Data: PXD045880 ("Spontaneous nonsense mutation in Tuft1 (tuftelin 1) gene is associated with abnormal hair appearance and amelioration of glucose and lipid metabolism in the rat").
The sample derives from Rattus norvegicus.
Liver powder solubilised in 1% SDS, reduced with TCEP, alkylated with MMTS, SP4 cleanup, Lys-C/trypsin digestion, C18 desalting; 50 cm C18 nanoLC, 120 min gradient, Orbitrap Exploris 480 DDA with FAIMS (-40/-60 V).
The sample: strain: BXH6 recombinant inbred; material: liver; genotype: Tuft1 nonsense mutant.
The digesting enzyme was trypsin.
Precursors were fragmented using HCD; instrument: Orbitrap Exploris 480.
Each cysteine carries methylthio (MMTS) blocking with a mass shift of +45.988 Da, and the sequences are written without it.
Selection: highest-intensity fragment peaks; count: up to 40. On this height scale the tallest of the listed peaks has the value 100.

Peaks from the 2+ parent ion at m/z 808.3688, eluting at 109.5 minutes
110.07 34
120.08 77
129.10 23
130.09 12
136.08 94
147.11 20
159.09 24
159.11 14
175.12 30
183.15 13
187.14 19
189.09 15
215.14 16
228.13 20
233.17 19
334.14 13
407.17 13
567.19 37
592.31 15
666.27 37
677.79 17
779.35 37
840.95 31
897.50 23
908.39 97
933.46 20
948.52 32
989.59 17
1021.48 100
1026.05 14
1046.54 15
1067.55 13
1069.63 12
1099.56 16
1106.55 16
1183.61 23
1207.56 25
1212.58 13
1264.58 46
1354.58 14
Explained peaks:
- 136.08: Y immonium
- 159.09: W immonium
- 175.12: y1
- 189.09: b2
- 334.14: b3-H2O
- 407.17: internal YGW
- 666.27: y6
- 779.35: y7
- 908.39: y8
- 1021.48: y9
- 1106.55: b10
- 1207.56: y10
- 1264.58: y11
First choice: TSYGWIEIVGCADR
Confidence: 99%
Theoretical neutral mass: 1614.7170 Da; Error: +3.7 ppm; Explained intensity: 49%; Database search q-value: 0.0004; From protein: Glycine--tRNA ligase (Gars1, Q5I0G4); Position in protein: 440-453; Precursor neutral mass: 1614.723 Da